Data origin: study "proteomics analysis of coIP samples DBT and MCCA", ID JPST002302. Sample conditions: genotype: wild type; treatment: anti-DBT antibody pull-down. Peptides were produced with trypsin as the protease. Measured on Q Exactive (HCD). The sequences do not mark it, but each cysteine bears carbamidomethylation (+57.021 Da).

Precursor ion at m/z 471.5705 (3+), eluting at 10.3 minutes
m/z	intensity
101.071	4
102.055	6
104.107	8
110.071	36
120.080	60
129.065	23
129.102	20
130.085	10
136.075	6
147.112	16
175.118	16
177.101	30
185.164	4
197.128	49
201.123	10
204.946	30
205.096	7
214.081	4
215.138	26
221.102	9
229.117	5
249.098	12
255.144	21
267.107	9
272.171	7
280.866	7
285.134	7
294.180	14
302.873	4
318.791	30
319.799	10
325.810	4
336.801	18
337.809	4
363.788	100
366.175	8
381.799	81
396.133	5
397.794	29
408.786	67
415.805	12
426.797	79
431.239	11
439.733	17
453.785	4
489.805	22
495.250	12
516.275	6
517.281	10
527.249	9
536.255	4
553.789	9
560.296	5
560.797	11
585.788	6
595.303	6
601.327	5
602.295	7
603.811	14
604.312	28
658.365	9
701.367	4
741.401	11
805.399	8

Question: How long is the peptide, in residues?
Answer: 11 residues.

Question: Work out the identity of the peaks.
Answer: Imm-Q at 101.071, a1 at 102.055, Imm-H at 110.071, Imm-F at 120.080, y1-H2O at 129.102, y1-NH3 at 130.085, y1 at 147.112, a2 at 215.138, y2 at 294.180, y3 at 431.239, y8-H2O 2+ at 527.249, y8 2+ at 536.255, y9-CH4SO 2+ at 553.789, y9 2+ at 585.788, y5 at 658.365, y6-CH4SO at 741.401, y6 at 805.399

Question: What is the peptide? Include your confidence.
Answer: EIVEHM(+15.99)VQHFK
Probability correct: 0.99

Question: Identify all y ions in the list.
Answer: y1, y2, y3, y5, y6, y8 and y9.

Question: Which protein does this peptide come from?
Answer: Protein argonaute-2 (Ago2, Q8CJG0), residues 74 to 84.

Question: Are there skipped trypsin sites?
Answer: Count: 0.

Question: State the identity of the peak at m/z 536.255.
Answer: That peak, m/z 536.255, is y8 2+: the last 8 residues (EHMVQHFK), charge 2+.